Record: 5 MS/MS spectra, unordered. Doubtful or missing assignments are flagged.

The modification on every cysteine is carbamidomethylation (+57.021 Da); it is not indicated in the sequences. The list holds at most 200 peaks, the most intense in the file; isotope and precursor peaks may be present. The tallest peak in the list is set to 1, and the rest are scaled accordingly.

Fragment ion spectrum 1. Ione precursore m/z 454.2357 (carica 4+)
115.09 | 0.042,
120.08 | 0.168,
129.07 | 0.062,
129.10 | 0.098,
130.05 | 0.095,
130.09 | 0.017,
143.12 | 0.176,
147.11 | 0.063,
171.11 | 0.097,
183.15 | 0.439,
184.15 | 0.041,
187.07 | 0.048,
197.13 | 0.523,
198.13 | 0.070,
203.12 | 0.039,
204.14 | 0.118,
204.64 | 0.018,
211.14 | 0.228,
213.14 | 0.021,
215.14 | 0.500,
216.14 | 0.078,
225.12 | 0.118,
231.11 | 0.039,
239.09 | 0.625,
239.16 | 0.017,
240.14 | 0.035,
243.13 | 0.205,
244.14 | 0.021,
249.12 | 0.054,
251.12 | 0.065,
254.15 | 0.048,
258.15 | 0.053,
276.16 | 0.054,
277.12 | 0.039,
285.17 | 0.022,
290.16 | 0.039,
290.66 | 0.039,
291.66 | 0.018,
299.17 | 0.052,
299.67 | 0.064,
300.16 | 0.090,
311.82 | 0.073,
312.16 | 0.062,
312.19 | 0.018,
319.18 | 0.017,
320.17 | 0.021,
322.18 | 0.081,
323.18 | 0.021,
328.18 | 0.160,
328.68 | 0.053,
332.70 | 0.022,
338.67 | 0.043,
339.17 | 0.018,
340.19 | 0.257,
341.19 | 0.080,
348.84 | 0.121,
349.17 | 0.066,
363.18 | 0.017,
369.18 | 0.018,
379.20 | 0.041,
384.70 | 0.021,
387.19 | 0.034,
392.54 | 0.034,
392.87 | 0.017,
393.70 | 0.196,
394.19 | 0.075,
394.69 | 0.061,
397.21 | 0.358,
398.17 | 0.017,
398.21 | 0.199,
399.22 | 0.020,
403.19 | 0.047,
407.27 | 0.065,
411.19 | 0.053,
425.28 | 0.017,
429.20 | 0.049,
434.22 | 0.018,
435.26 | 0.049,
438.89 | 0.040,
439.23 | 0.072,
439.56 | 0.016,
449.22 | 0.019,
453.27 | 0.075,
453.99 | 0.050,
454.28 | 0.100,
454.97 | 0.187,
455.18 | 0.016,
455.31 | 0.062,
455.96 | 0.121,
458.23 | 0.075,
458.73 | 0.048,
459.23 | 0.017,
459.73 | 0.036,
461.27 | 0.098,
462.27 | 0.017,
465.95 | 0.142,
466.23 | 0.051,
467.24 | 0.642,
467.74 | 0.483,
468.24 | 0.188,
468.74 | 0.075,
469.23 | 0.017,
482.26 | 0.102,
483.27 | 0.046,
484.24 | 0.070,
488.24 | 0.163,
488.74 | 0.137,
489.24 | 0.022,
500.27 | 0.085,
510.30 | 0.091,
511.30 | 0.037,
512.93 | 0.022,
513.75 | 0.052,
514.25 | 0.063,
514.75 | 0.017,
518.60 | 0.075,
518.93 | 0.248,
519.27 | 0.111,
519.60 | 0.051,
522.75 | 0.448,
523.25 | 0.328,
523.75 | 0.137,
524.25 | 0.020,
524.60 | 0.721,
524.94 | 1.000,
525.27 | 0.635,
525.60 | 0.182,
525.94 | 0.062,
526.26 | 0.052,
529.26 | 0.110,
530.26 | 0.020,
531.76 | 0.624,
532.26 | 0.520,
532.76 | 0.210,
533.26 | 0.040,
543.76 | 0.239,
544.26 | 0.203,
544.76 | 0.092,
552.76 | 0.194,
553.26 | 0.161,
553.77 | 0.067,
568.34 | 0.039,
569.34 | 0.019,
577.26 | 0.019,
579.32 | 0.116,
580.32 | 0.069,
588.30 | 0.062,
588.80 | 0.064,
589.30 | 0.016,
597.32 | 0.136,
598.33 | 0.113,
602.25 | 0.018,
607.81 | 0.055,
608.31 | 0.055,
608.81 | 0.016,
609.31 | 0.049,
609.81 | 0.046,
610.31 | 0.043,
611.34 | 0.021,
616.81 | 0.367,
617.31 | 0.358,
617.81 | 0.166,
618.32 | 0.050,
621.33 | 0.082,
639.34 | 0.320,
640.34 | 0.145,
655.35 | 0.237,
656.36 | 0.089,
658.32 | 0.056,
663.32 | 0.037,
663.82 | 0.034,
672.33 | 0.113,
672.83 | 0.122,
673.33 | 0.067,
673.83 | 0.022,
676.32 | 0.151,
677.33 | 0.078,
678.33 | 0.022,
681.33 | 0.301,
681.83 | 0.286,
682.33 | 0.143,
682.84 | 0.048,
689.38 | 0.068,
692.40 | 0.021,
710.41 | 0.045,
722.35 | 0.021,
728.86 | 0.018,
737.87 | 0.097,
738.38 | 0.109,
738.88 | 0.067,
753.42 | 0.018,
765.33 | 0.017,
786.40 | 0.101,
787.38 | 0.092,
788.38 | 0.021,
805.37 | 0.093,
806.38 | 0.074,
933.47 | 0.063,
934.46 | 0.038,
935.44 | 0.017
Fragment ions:
  120.08 immonium F
  129.10 y1-H2O
  130.09 y1-NH3
  143.12 internal GL-CO
  147.11 y1
  171.11 internal GL
  183.15 internal IP-CO
  184.15 internal IP-CO+i
  187.07 internal EG
  211.14 internal IP
  215.14 a2
  216.14 a2+i
  225.12 b2-H2O
  243.13 b2
  244.14 b2+i
  249.12 internal EF-CO
  258.15 y2-H2O
  277.12 internal EF
  299.67 y5²⁺
  300.16 internal IEG
  311.82 y8³⁺
  312.16 y8³⁺+i
  312.19 a3
  319.18 y6-H2O²⁺
  322.18 b3-H2O
  323.18 internal HGK
  328.18 y6²⁺
  328.68 y6²⁺+i
  340.19 b3
  341.19 b3+i
  384.70 y7-H2O²⁺
  392.54 y10³⁺
  392.87 y10³⁺+i
  393.70 y7²⁺
  397.21 internal PIEG
  398.21 internal PIEG+i
  399.22 internal PIEG+2i
  429.20 internal EGLE
  435.26 b4-H2O
  453.27 internal IPIE
  458.23 y8-H2O²⁺
  458.73 y8-H2O²⁺+i
  459.23 y8-H2O²⁺+2i
  461.27 y4
  462.27 y4+i
  467.24 y8²⁺
  467.74 y8²⁺+i
  468.24 y8²⁺+2i
  468.74 y8²⁺+3i
  510.30 internal PIEGL
  511.30 internal PIEGL+i
  522.75 y9-H2O²⁺
  523.25 y9-H2O²⁺+i
  523.75 y9-H2O²⁺+2i
  524.25 y9-H2O²⁺+3i
  524.60 y14³⁺
  524.94 y14³⁺+i
  525.27 y14³⁺+2i
  525.60 y14³⁺+3i
  531.76 y9²⁺
  532.26 y9²⁺+i
  532.76 y9²⁺+2i
  533.26 y9²⁺+3i
  588.30 y10²⁺
  588.80 y10²⁺+i
  589.30 y10²⁺+2i
  607.81 y11-H2O²⁺
  608.31 y11-H2O²⁺+i
  608.81 y11-H2O²⁺+2i
  611.34 a6
  616.81 y11²⁺
  617.31 y11²⁺+i
  617.81 y11²⁺+2i
  618.32 y11²⁺+3i
  621.33 b6-H2O
  639.34 b6
  640.34 b6+i
  655.35 y6
  656.36 y6+i
  672.33 y12-H2O²⁺
  672.83 y12-H2O²⁺+i
  673.33 y12-H2O²⁺+2i
  673.83 y12-H2O²⁺+3i
  681.33 y12²⁺
  681.83 y12²⁺+i
  682.33 y12²⁺+2i
  682.84 y12²⁺+3i
  728.86 y13-H2O²⁺
  737.87 y13²⁺
  738.38 y13²⁺+i
  738.88 y13²⁺+2i
  786.40 y7
  933.47 y8
Rank 1: EIPIEGLEFMGHGKEK, 0.99
Protein's organism: Homo sapiens

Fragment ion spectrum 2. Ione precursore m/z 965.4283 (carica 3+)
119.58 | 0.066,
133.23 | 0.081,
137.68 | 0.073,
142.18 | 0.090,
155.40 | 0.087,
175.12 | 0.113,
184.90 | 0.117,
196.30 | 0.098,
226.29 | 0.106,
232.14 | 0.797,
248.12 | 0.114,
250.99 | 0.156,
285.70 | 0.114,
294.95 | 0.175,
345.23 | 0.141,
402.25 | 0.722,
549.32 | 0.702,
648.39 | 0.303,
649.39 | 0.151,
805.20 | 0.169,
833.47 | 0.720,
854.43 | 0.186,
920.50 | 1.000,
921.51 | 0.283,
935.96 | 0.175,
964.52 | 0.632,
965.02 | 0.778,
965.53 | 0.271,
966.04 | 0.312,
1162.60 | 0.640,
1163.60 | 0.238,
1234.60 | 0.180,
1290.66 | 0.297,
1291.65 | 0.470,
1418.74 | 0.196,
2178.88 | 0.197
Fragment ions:
  175.12 y1
  232.14 y2
  345.23 y3
  402.25 y4
  549.32 y5
  648.39 y6
  649.39 y6+i
  833.47 y8
  920.50 y9
  921.51 y9+i
  935.96 y18²⁺
  1162.60 y11
  1163.60 y11+i
  1290.66 y13
  1418.74 y14
Rank 1: CDN(deam)SSMSLQMGYTQGANQSGQVFGLGR, 0.45; else CDNSSMSLQ(deam)MGYTQGANQSGQVFGLGR, 0.40
Protein's organism: Homo sapiens

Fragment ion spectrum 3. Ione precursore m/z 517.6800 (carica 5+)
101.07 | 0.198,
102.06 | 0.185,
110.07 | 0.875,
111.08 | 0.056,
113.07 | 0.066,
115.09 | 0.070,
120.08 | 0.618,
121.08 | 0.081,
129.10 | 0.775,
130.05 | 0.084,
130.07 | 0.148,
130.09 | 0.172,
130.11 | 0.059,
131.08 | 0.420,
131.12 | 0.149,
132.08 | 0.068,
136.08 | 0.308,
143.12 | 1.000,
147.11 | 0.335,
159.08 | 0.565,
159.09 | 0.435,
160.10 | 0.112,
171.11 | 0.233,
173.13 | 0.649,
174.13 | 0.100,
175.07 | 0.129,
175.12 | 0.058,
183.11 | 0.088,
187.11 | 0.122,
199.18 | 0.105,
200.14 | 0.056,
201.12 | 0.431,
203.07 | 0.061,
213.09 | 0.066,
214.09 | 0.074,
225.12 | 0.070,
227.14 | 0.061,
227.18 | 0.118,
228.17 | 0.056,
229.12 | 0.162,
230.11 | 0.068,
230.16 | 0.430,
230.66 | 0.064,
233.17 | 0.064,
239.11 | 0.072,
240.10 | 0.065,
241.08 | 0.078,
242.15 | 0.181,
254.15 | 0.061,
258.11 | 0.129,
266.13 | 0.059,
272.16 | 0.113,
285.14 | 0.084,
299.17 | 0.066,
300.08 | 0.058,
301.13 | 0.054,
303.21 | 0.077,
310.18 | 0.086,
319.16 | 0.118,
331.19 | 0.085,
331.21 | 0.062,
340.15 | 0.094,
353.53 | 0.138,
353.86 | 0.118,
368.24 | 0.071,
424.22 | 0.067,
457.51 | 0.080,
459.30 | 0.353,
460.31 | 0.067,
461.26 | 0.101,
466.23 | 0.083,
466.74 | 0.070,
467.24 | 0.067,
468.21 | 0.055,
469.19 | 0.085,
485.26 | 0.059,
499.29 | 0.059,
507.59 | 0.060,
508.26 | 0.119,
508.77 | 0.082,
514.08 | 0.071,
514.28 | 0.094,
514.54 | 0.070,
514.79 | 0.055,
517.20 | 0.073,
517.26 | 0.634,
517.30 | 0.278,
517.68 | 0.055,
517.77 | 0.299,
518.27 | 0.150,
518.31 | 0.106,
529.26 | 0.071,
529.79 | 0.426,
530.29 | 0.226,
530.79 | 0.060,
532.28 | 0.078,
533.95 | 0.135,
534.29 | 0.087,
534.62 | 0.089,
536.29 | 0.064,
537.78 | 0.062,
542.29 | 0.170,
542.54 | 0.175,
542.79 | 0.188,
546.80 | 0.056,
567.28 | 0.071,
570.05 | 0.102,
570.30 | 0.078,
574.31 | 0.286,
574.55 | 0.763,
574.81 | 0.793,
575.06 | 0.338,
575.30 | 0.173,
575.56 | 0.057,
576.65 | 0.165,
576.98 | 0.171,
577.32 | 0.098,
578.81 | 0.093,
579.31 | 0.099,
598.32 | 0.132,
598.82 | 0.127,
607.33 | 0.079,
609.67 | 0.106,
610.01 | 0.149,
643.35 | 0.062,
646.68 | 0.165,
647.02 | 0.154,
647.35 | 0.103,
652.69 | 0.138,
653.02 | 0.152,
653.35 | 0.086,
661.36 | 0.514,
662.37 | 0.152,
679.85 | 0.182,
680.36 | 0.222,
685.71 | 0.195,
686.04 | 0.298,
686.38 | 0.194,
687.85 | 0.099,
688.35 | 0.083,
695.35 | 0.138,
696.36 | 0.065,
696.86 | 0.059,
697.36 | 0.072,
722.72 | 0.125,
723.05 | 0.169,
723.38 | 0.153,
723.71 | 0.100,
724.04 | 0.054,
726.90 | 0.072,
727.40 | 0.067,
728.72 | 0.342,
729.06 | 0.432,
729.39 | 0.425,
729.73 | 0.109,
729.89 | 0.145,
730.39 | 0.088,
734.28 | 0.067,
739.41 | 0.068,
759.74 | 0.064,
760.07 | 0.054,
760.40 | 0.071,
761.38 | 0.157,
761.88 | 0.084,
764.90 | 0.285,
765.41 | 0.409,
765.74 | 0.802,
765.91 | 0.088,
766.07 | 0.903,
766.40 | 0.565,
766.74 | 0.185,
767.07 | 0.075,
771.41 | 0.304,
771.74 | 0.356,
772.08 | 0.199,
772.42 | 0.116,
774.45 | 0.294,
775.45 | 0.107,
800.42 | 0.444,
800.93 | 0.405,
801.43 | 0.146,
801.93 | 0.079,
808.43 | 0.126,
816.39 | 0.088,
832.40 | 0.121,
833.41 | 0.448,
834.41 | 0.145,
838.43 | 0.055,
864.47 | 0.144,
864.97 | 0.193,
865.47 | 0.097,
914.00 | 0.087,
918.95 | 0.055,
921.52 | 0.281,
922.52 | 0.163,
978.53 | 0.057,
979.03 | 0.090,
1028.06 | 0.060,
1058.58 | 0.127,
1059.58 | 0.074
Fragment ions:
  101.07 immonium Q
  102.06 immonium E
  110.07 immonium H
  111.08 immonium H+i
  120.08 immonium F
  121.08 immonium F+i
  129.10 y1-H2O
  130.09 y1-NH3
  131.08 a2
  136.08 immonium Y
  143.12 internal GL-CO
  147.11 y1
  159.08 b2
  171.11 internal GL
  173.13 internal IS-CO
  174.13 internal IS-CO+i
  175.07 internal SD-CO
  183.11 internal IS-H2O
  200.14 internal KA
  201.12 internal IS
  203.07 internal SD
  228.17 internal VK
  229.12 internal EV
  230.11 internal QE-CO
  230.16 y4²⁺
  230.66 y4²⁺+i
  240.10 internal QE-H2O
  242.15 internal LQ
  254.15 b3-H2O
  258.11 internal QE
  272.16 b3
  285.14 internal HF
  299.17 internal GLQ
  301.13 internal YH
  303.21 y2
  331.19 y6²⁺
  353.53 y9³⁺
  353.86 y9³⁺+i
  459.30 y4
  460.31 y4+i
  461.26 y8²⁺
  514.08 parent-NH3⁵⁺
  514.28 parent-NH3⁵⁺+i
  529.26 b5
  529.79 y9²⁺
  530.29 y9²⁺+i
  530.79 y9²⁺+2i
  533.95 y14³⁺
  534.29 y14³⁺+i
  534.62 y14³⁺+2i
  576.65 y15³⁺
  576.98 y15³⁺+i
  577.32 y15³⁺+2i
  598.32 y10²⁺
  598.82 y10²⁺+i
  609.67 y16³⁺
  610.01 y16³⁺+i
  643.35 y6-H2O
  652.69 y17³⁺
  653.02 y17³⁺+i
  653.35 y17³⁺+2i
  661.36 y6
  662.37 y6+i
  679.85 y11²⁺
  680.36 y11²⁺+i
  685.71 y18³⁺
  686.04 y18³⁺+i
  686.38 y18³⁺+2i
  728.72 y19³⁺
  729.06 y19³⁺+i
  729.39 y19³⁺+2i
  729.73 y19³⁺+3i
  764.90 y13²⁺
  765.41 y13²⁺+i
  765.91 y13²⁺+2i
  771.41 y20³⁺
  771.74 y20³⁺+i
  772.08 y20³⁺+2i
  772.42 y20³⁺+3i
  774.45 y7
  775.45 y7+i
  800.42 y14²⁺
  800.93 y14²⁺+i
  801.43 y14²⁺+2i
  801.93 y14²⁺+3i
  838.43 b8-H2O
  864.47 y15²⁺
  864.97 y15²⁺+i
  865.47 y15²⁺+2i
  914.00 y16²⁺
  921.52 y8
  922.52 y8+i
  978.53 y17²⁺
  979.03 y17²⁺+i
  1028.06 y18²⁺
  1058.58 y9
  1059.58 y9+i
Rank 1: TGLQEVEVKAAVYHHFISDGVRK selected as M+1, 0.90
Protein's organism: Homo sapiens

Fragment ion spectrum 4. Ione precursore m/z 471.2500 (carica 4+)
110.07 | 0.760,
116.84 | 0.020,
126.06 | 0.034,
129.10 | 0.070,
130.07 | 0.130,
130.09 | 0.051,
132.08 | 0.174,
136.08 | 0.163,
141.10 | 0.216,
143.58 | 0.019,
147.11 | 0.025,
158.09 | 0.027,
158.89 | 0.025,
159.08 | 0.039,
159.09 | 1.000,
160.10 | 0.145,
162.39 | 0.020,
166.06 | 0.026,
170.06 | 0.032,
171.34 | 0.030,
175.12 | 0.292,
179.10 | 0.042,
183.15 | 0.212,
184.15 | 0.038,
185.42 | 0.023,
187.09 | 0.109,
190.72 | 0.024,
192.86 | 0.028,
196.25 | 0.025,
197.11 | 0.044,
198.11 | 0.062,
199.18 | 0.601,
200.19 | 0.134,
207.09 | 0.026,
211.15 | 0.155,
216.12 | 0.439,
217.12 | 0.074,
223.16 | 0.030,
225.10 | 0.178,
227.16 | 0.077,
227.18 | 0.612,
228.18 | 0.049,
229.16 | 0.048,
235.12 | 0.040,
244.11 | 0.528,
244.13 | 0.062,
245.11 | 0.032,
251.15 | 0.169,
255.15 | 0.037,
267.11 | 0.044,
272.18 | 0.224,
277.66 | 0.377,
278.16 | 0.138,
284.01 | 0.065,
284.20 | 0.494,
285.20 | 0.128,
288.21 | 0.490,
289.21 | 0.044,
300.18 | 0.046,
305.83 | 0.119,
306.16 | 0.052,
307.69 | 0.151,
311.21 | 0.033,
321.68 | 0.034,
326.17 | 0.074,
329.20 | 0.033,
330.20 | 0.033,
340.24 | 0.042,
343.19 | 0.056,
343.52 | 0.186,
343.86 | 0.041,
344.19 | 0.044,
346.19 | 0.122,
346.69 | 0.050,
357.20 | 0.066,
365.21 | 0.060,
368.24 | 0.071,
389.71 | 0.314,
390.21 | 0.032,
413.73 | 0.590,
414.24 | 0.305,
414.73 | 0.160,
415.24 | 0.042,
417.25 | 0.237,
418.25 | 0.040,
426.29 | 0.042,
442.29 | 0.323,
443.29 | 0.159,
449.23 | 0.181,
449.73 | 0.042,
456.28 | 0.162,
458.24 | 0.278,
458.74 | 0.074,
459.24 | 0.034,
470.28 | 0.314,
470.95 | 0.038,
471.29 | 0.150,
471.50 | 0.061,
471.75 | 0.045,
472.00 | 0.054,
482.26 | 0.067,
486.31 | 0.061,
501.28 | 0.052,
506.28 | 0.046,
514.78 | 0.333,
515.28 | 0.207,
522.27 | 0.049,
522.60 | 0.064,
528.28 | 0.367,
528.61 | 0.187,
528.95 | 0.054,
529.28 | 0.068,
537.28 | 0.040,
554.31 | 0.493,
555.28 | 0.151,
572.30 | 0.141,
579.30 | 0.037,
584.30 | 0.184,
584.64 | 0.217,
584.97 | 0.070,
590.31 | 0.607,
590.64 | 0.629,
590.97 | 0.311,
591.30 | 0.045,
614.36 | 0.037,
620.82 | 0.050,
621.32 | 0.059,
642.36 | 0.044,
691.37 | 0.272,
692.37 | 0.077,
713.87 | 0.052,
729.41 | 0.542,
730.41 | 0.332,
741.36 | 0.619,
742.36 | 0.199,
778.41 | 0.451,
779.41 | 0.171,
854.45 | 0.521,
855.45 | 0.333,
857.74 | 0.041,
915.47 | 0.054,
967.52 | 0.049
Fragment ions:
  110.07 immonium H
  158.09 y1-NH3
  159.09 immonium W
  160.10 immonium W+i
  175.12 y1
  197.11 internal HS-CO
  207.09 internal HS-H2O
  223.16 internal LH-CO
  225.10 internal HS
  251.15 internal LH
  267.11 internal HE
  272.18 a2
  277.66 y4²⁺
  278.16 y4²⁺+i
  288.21 y2
  289.21 y2+i
  300.18 b2
  305.83 y7³⁺
  306.16 y7³⁺+i
  321.68 b4²⁺
  343.19 internal WR
  343.52 y8³⁺
  343.86 y8³⁺+i
  344.19 y8³⁺+2i
  346.19 y5²⁺
  346.69 y5²⁺+i
  389.71 y6²⁺
  390.21 y6²⁺+i
  417.25 y3
  418.25 y3+i
  449.23 y7-H2O²⁺
  449.73 y7-H2O²⁺+i
  456.28 b3
  458.24 y7²⁺
  458.74 y7²⁺+i
  459.24 y7²⁺+2i
  514.78 y8²⁺
  515.28 y8²⁺+i
  528.28 y12³⁺
  528.61 y12³⁺+i
  528.95 y12³⁺+2i
  529.28 y12³⁺+3i
  537.28 y4-NH3
  554.31 y4
  572.30 y9²⁺
  590.31 y13³⁺
  590.64 y13³⁺+i
  590.97 y13³⁺+2i
  620.82 y10²⁺
  621.32 y10²⁺+i
  642.36 b4
  691.37 y5
  692.37 y5+i
  713.87 y11²⁺
  778.41 y6
  779.41 y6+i
  854.45 b6
  855.45 b6+i
  915.47 y7
  967.52 b7
Rank 1: LWRWPDLHSHHELR, 0.99
Protein's organism: Homo sapiens

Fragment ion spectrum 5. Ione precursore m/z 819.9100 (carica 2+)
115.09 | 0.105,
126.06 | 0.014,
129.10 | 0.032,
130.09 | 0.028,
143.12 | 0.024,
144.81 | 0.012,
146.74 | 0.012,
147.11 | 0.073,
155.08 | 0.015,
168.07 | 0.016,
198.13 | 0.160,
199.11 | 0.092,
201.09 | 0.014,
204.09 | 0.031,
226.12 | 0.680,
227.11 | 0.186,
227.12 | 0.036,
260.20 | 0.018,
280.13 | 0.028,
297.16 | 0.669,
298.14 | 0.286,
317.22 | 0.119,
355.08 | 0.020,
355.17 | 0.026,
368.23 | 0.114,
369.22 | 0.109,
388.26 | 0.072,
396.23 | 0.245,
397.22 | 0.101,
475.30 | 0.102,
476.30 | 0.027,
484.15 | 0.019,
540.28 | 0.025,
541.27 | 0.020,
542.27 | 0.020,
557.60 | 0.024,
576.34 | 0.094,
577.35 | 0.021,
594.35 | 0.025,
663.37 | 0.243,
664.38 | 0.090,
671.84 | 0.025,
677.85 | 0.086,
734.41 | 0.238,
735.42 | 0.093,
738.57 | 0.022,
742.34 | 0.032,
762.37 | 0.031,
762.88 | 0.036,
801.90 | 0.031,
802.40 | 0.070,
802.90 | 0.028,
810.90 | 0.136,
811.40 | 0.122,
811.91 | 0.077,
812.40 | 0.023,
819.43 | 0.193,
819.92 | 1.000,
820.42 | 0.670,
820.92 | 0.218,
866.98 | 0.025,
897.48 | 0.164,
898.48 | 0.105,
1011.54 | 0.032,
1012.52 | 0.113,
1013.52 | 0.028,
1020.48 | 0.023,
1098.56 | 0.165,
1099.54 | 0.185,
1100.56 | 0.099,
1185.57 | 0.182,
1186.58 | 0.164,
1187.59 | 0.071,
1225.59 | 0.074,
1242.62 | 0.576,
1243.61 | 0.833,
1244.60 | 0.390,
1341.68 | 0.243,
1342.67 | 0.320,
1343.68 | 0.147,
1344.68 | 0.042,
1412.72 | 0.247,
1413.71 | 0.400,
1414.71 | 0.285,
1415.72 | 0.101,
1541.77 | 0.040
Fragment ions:
  129.10 y1-H2O
  130.09 y1-NH3
  147.11 y1
  198.13 a2
  226.12 b2
  227.12 b2+i
  260.20 y2
  280.13 b3-NH3
  297.16 b3
  317.22 y3
  368.23 a4
  388.26 y4
  396.23 b4
  475.30 y5
  476.30 y5+i
  540.28 b6
  541.27 y11-H2O²⁺
  576.34 y6
  577.35 y6+i
  663.37 y7
  664.38 y7+i
  671.84 y14²⁺
  734.41 y8
  735.42 y8+i
  742.34 b8
  762.37 y16-H2O²⁺
  762.88 y16-NH3²⁺
  810.90 parent-H2O²⁺
  811.40 parent-H2O²⁺+i
  811.91 parent-H2O²⁺+2i
  819.92 parent²⁺
  820.42 parent²⁺+i
  820.92 parent²⁺+2i
  897.48 y9
  898.48 y9+i
  1012.52 y10
  1013.52 y10+i
  1099.54 y11
  1225.59 y13-H2O
  1243.61 y13
  1244.60 y13+i
  1342.67 y14
  1343.68 y14+i
  1344.68 y14+2i
  1413.71 y15
  1414.71 y15+i
  1415.72 y15+2i
  1541.77 y16
Rank 1: PQAVGSSN(deam)YASTSAGLK, 0.90; else PQ(deam)AVGSSNYASTSAGLK, 0.05
Protein's organism: Homo sapiens

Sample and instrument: The sample material stems from Homo sapiens. The protein sample was treated with trypsin for digestion. Precursors were fragmented using HCD.